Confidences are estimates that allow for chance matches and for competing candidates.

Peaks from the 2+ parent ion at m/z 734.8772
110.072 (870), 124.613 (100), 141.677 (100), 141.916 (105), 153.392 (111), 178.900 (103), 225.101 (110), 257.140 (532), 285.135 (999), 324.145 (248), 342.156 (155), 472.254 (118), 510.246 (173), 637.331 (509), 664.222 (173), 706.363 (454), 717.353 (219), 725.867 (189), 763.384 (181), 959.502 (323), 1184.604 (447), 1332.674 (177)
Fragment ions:
472.254	y4
706.363	y6
959.502	y9
1184.604	y12
285.135	b2
342.156	b3
510.246	b5
763.384	b8
324.145	b3-H2O
257.140	a2
725.867	precursor-H2O++
110.072	imm. H
Top hit: HFGPAPGVPHSHTK [0.90]
Modifications: none
Monoisotopic mass: 1467.7371 Da
Mass error: +1.8 ppm
Precursor neutral mass: 1467.740 Da
Residues whose order the peaks leave open: H1-F2, P4-A5, P6-V8, P9-H10, S11-K14

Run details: Proteins were digested with trypsin. Fragmentation by HCD.